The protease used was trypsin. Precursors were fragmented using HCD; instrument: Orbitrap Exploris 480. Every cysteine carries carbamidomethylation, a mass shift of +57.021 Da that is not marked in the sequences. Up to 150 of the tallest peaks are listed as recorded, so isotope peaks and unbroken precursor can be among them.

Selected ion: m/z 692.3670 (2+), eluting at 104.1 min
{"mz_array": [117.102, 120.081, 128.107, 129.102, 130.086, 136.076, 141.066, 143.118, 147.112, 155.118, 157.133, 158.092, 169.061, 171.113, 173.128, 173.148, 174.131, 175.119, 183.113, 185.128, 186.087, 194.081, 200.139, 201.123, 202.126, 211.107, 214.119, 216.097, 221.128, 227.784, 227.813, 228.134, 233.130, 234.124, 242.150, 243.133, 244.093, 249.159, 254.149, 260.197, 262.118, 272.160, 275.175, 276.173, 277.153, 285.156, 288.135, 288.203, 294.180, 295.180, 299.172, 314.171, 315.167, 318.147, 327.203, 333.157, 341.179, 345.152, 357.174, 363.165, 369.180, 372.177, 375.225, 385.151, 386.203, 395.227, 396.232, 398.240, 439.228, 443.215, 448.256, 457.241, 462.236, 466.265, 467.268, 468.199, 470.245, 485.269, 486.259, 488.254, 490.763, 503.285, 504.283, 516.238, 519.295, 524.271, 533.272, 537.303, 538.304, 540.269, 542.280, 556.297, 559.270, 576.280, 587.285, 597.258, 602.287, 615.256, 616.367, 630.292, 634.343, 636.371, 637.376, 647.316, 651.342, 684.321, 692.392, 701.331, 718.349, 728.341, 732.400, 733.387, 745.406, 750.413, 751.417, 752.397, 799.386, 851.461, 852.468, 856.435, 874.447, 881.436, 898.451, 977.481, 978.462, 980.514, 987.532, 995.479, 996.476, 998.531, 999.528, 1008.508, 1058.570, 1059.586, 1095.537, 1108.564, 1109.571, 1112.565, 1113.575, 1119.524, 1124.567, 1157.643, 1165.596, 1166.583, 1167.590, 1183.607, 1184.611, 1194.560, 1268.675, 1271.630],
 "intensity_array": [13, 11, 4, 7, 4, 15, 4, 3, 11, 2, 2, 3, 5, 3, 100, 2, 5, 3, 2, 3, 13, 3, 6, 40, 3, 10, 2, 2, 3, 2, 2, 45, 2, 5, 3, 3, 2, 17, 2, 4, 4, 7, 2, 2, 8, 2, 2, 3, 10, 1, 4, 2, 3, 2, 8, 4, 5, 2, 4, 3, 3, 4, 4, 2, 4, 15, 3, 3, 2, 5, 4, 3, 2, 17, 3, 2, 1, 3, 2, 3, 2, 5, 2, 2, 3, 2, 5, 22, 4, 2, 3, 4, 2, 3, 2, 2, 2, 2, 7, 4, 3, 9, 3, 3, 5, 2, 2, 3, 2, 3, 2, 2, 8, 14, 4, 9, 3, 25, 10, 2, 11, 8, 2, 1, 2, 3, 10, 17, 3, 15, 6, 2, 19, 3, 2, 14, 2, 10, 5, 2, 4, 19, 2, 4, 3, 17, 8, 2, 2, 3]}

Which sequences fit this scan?
SIANFTNVAATFK (prob. 0.99)

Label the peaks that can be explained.
147.112 → y1
294.180 → y2
395.227 → y3
466.265 → y4
537.303 → y5
636.371 → y6
750.413 → y7
851.461 → y8
998.531 → y9
1112.565 → y10
1183.607 → y11
201.123 → b2
272.160 → b3
386.203 → b4
533.272 → b5
129.102 → y1-H2O
130.086 → y1-NH3
277.153 → y2-NH3
448.256 → y4-H2O
519.295 → y5-H2O
732.400 → y7-H2O
733.387 → y7-NH3
980.514 → y9-H2O
490.763 → y9-H2O 2+
1095.537 → y10-NH3
1165.596 → y11-H2O
1166.583 → y11-NH3
183.113 → b2-H2O
254.149 → b3-H2O
369.180 → b4-NH3
173.128 → a2
143.118 → int VA-CO
157.133 → int IA-CO
158.092 → int AN-CO
171.113 → int VA
185.128 → int IA
186.087 → int AN
214.119 → int NV
216.097 → int TN
234.124 → int NF-CO
242.150 → int VAA
262.118 → int NF
285.156 → int NVA
299.172 → int IAN
315.167 → int TNV
333.157 → int ANF
363.165 → int NFT
462.236 → int FTNV
120.081 → F immonium
174.131 → a2 M+1
202.126 → b2 M+1
295.180 → y2 M+1
396.232 → y3 M+1
467.268 → y4 M+1
538.304 → y5 M+1
637.376 → y6 M+1
751.417 → y7 M+1
852.468 → y8 M+1
999.528 → y9 M+1
1113.575 → y10 M+1
1167.590 → y11-NH3 M+1
1184.611 → y11 M+1

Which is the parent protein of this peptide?
ATP-citrate synthase (Acly, Q91V92), residues 343 to 355.

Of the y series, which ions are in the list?
y1, y2, y3, y4, y5, y6, y7, y8, y9, y10 and y11.